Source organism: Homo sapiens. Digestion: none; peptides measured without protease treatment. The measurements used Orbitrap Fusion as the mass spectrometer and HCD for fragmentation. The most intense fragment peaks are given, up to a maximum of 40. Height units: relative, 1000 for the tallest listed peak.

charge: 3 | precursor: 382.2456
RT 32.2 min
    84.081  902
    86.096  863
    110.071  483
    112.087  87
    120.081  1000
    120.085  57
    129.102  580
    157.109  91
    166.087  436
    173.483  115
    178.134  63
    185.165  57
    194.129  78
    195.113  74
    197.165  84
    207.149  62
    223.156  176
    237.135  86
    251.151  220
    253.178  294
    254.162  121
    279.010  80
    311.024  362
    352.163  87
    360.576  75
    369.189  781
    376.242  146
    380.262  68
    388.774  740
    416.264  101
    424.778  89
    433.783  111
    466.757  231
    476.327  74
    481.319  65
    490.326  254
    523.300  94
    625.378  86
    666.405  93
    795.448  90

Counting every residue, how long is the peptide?
Number of residues: 9.

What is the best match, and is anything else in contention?
RPDKKKILF, near certain

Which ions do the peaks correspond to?
y1 (166.09), y6^2 (388.77), b2 (254.16), b3 (369.19), b5 (625.38), b7^2 (433.78), b8^2 (490.33), y6-17^2 (380.26), b2-17 (237.14), b3-17 (352.16), b7-18^2 (424.78), b8-18^2 (481.32), precursor-18^3 (376.24), immonium K-17 (84.08), immonium L/I (86.10), immonium R-17 (112.09), immonium F (120.08)

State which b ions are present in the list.
b2, b3, b5, b7 and b8.

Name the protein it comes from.
Transcription initiation factor IIE subunit beta (GTF2E2, P29084), residues 194 to 202.

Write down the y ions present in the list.
y1 and y6.